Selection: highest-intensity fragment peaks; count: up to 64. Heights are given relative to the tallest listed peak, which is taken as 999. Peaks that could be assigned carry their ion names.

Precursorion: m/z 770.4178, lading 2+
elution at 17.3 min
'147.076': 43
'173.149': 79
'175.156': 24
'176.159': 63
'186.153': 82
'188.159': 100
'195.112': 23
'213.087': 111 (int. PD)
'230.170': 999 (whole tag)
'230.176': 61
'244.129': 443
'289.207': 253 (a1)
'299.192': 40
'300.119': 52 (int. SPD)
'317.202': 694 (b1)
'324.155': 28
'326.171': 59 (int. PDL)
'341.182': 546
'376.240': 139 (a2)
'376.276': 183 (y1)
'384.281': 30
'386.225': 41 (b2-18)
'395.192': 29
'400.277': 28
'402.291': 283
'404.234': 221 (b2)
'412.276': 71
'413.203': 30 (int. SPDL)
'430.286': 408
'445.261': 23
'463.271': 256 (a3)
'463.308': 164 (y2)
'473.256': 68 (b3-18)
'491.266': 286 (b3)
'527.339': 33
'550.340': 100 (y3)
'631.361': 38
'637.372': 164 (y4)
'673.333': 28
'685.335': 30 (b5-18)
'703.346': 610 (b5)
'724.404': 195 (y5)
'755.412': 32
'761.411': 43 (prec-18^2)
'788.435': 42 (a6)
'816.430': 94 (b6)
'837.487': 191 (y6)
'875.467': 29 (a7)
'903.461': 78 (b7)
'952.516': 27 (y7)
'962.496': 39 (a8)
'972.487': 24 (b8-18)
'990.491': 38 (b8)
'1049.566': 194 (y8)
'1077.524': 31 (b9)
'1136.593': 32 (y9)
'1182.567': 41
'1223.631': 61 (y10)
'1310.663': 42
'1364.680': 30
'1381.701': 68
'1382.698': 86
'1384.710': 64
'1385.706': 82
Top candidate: (tmt)-SSSPDLSSSSK(tmt)
Confidence in the match: secure, 99%
Alternative assignments: none found
Calculated mass: 1538.8194 Da
Precursor mass error: +1.1 ppm
Share of listed intensity explained: 65%
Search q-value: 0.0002

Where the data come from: Organism(s): Rattus norvegicus. The protease here was trypsin. Mass spectrometer: Orbitrap Fusion. Fragmentation method: HCD.